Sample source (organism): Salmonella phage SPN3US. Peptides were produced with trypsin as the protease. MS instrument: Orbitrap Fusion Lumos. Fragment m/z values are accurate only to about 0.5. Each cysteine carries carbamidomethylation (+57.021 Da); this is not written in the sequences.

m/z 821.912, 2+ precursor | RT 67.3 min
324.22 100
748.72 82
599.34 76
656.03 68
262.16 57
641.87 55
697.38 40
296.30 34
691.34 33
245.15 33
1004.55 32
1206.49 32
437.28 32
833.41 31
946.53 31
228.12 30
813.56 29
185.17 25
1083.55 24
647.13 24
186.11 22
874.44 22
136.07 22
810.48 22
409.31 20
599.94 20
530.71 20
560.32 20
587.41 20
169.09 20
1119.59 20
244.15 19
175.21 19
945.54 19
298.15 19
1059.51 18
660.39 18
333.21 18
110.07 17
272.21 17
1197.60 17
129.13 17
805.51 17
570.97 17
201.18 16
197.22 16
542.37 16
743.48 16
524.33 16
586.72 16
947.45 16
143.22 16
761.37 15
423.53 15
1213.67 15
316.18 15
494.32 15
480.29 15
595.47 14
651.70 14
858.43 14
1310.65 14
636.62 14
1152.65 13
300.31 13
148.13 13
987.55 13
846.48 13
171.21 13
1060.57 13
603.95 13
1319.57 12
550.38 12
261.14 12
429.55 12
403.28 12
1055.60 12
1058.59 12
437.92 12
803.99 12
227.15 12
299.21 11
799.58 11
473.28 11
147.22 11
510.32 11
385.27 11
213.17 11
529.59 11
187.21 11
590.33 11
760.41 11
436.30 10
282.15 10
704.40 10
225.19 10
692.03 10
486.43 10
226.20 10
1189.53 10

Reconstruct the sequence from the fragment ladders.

A neutral mass of 1641.809 Da follows from the precursor at m/z 821.912 with charge 2+.

y series | from C-terminus | start H2O + H+ (19.018):
y1 148.13: +129.11 = E
y2 262.16: +114.03 = N
y3 333.21: +71.05 = A
y(n) 560.32: +227.11 = tentatively A + R, or K/Q + V, or L/I + N, order unknown
y(n) 697.38: +137.06 = H
y(n) 810.48: +113.10 = L/I
y(n) 947.45: +136.97 = H
y(n) 1004.55: +57.10 = G
y(n) 1119.59: +115.04 = D
y(n) 1206.49: +86.90 = S
y(n) 1319.57: +113.08 = L/I
MH+ - last y ion: 323.25 = tentatively C(+57.02) + Y, or H + W, order unknown

b ions: N-terminus first, starting mass one proton (1.007):
b2 225.19: +224.18 = tentatively H + S, order unknown
b3 324.22: +99.03 = V
b4 437.28: +113.06 = L/I
b5 524.33: +87.05 = S
b(n) 833.41: +309.08 = a stretch that the mass alone does not identify
b(n) 946.53: +113.12 = L/I
b(n) 1083.55: +137.02 = H
b(n) 1197.60: +114.05 = maybe N, or G + G
b(n) 1310.65: +113.05 = L/I
From the last b ion to the whole peptide (MH+ - H2O): 314.16 = tentatively K/Q + W, order unknown

Sequence with mass gaps: [224.18]VLSDGHLH[114.05]LANE. L stands for leucine or isoleucine, which have the same mass.

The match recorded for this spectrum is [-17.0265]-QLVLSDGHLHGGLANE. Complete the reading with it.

Gap 224.18 -> [-17.0265]-QL (224.116)
Gap 114.05 -> GG (114.043)
Calculated mass 1641.811 Da; observed 1641.809 Da.

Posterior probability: 0.99
What each peak is: [(324.22, "b3+"), (599.34, "b12++"), (656.03, "b13++"), (262.16, "y2+"), (697.38, "y7+"), (296.30, "a3+"), (691.34, "b14++"), (245.15, "y2-NH3+"), (1004.55, "y10+"), (1206.49, "y12+"), (437.28, "b4+"), (833.41, "b8+"), (946.53, "b9+"), (1083.55, "b10+"), (810.48, "y8+"), (409.31, "a4+"), (560.32, "y6+"), (1119.59, "y11+"), (244.15, "y2-H2O+"), (660.39, "y13++"), (333.21, "y3+"), (110.07, "immonium H"), (1197.60, "b12+"), (197.22, "a2+"), (524.33, "b5+"), (947.45, "y9+"), (316.18, "y3-NH3+"), (1310.65, "b13+"), (148.13, "y1+"), (603.95, "y12++"), (1319.57, "y13+"), (225.19, "b2+"), (1189.53, "y12-NH3+")]